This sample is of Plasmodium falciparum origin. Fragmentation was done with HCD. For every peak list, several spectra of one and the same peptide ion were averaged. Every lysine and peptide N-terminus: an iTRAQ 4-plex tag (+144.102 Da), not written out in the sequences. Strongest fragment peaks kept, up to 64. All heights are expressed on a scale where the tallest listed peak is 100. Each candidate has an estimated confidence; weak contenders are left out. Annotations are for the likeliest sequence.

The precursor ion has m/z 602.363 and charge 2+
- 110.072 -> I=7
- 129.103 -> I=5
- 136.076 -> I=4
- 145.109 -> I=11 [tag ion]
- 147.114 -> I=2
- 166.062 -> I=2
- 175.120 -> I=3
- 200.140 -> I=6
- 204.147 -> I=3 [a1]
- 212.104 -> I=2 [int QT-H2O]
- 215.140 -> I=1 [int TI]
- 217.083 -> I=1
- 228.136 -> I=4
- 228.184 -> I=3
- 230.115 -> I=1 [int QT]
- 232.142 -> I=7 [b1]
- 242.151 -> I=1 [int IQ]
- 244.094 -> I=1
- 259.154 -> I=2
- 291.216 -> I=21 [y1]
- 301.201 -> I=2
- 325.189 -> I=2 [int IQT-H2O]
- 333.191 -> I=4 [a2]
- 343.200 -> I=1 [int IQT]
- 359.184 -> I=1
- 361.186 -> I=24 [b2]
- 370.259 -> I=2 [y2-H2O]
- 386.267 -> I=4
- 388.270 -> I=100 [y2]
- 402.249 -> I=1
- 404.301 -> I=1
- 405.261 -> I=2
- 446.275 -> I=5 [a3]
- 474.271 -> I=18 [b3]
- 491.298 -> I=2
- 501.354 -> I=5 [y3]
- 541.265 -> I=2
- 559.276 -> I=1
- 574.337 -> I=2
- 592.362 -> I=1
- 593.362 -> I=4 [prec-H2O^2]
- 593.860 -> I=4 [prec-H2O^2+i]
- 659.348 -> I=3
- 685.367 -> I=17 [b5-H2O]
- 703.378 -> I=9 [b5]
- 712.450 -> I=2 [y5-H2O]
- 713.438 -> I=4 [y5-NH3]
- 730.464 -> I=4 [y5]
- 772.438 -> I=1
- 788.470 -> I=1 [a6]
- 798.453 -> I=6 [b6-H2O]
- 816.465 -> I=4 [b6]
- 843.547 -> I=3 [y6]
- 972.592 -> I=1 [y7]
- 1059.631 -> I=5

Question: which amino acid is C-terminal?
Residue: lysine (K).

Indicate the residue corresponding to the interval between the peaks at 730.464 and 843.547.
That is a gap of 113.083, so it matches leucine or isoleucine (L/I) (residue mass 113.084).

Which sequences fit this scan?
SEIQTIPK (99%)

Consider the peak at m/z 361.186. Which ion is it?
m/z 361.186, ion b2, the first 2 residues (SE), charge 1+.

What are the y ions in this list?
y1, y2, y3, y5, y6 and y7.

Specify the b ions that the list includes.
b1, b2, b3, b5 and b6.